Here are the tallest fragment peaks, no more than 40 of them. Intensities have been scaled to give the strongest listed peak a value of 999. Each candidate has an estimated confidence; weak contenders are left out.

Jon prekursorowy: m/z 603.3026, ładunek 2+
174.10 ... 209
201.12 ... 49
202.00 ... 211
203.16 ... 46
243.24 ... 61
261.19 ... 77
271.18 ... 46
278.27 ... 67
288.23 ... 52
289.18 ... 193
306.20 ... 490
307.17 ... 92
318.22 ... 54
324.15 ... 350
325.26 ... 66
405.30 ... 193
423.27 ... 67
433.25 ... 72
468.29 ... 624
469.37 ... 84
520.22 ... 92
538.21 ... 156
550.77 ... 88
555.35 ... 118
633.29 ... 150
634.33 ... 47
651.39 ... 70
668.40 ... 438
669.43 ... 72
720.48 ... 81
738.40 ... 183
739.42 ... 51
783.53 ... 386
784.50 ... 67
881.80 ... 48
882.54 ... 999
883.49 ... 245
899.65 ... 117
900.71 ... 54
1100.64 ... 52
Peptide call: (+304.21)-YSLDVW(+31.99)S
Assignment confidence: 0.90
Alternatives: n/a
Mods: an iTRAQ 8-plex tag on the N-terminus and dioxidation on W6
Molecular formula: C48[13C]7H80N11[15N]O18
Error: -1.0 ppm
Intensity explained: 75%
Bonds covered: 6 of 6
From protein: NADPH--cytochrome P450 reductase (Por, P00388)
Protein positions: 672-678
What each peak is: 306.20 (y2-H2O+), 324.15 (y2+), 405.30 (y3-H2O+), 423.27 (y3+), 468.29 (b1+), 469.37 (b1+ iso1), 520.22 (y4-H2O+), 538.21 (y4+), 555.35 (b2+), 633.29 (y5-H2O+), 634.33 (y5-H2O+ iso1), 651.39 (y5+), 668.40 (b3+), 669.43 (b3+ iso1), 738.40 (y6+), 739.42 (y6+ iso1), 783.53 (b4+), 784.50 (b4+ iso1), 882.54 (b5+), 883.49 (b5+ iso1), 1100.64 (b6+)

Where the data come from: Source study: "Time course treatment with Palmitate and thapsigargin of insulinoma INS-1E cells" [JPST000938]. organism=Rattus rattus. The sample: material: INS-1E insulinoma cells; strain: INS-1E. Digest: trypsin. Instrument: LTQ Orbitrap Velos (fragmentation by CID). Expect fragment mass errors of up to 0.5 m/z.